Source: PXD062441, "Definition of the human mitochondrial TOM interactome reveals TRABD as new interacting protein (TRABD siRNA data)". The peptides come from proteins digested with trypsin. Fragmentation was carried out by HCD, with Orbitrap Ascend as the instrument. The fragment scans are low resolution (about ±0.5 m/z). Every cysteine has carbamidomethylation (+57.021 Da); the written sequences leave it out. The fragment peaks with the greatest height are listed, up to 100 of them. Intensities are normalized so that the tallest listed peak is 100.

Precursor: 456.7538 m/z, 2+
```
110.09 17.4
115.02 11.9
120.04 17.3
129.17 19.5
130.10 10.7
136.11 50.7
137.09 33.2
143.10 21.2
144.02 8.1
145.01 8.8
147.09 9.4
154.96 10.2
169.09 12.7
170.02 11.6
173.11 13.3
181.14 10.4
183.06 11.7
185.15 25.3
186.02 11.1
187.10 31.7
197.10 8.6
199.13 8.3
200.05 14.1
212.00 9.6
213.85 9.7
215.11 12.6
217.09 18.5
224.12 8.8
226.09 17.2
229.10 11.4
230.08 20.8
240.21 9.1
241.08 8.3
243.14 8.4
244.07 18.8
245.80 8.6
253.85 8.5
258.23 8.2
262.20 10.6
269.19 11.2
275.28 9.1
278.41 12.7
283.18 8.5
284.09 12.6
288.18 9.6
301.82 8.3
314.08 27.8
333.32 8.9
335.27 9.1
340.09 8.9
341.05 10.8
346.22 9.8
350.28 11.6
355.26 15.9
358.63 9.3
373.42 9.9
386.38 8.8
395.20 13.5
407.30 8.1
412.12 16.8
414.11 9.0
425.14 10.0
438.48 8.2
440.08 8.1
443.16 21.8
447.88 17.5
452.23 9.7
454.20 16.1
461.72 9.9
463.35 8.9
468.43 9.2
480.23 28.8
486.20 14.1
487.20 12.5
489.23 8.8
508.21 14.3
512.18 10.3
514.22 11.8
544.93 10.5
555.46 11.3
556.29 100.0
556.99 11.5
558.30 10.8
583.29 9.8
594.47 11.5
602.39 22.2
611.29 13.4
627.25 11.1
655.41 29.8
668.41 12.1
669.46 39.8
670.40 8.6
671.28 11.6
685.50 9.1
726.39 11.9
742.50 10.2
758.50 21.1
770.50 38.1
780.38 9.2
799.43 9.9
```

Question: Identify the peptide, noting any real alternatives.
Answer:
  AATIIEER[Label:13C(6)15N(4)] (0.99)

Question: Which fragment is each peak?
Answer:
  115.02 a2
  143.10 b2
  185.15 y1
  226.09 b3-H2O
  244.07 b3
  314.08 y2
  443.16 y3
  447.88 p-H2O^2+
  556.29 y4
  669.46 y5
  670.40 y5 13C
  770.50 y6

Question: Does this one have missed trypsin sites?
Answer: Missed sites: 0.